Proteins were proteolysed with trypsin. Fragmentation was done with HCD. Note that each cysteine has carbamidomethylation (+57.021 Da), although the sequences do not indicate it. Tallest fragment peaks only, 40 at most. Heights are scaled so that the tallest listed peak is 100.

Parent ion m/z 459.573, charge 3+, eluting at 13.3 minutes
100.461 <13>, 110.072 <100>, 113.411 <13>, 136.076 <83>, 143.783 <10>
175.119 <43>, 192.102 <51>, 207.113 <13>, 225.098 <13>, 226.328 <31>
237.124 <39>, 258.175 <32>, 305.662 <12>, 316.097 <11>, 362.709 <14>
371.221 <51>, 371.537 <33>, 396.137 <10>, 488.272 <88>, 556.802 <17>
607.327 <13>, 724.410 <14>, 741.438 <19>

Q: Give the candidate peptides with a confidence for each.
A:
#1 YTHSFPEALRR, confident

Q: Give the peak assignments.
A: 175.119 [y1], 258.175 [y4^2+], 741.438 [y6], 371.221 [y6^2+], 488.272 [y8^2+], 556.802 [y9^2+], 371.537 [y9^3+], 607.327 [y10^2+], 724.410 [y6-NH3], 362.709 [y6-NH3^2+], 237.124 [a2], 225.098 [internal HS], 110.072 [imm(H)], 136.076 [imm(Y)]